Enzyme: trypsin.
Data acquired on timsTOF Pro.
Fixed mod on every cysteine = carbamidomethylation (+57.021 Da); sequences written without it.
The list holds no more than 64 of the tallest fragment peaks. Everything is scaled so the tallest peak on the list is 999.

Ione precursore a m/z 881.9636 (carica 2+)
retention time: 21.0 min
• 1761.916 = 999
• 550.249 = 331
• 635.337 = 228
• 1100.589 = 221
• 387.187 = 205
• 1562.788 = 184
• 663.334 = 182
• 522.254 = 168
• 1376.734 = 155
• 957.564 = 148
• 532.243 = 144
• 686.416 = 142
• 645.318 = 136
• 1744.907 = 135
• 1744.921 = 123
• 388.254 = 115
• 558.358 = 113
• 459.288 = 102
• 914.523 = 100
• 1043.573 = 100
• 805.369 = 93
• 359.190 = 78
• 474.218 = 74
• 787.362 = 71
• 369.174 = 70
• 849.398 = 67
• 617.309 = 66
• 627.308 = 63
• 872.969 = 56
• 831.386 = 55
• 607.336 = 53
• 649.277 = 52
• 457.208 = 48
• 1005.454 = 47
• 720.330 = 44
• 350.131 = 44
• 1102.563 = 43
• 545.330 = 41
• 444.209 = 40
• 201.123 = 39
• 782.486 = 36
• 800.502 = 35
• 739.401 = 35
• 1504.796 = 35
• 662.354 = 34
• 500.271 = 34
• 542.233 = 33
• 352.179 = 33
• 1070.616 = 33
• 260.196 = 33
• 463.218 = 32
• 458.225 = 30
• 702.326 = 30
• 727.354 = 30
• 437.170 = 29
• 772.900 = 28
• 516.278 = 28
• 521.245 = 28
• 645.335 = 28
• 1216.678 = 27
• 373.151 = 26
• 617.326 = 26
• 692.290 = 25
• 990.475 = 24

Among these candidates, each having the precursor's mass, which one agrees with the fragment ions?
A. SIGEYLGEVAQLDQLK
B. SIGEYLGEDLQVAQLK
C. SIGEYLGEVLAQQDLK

Final answer: B, SIGEYLGEDLQVAQLK. The counts of b and y ions that match are 13 for A, 16 for B and 12 for C.

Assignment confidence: confident
Annotation: 201.123 (b2), 260.196 (y2), 350.131 (int GEY), 359.190 (a4), 369.174 (b4-H2O), 387.187 (b4), 388.254 (y3), 459.288 (y4), 463.218 (int IGEY), 522.254 (a5), 532.243 (b5-H2O), 550.249 (b5), 558.358 (y5), 607.336 (y11++), 635.337 (a6), 645.318 (b6-H2O), 663.334 (b6), 686.416 (y6), 772.900 (y14-H2O++), 782.486 (y7-NH3), 831.386 (b8-H2O), 849.398 (b8), 872.969 (p-H2O++), 914.523 (y8), 1043.573 (y9), 1100.589 (y10), 1376.734 (y12), 1562.788 (y14)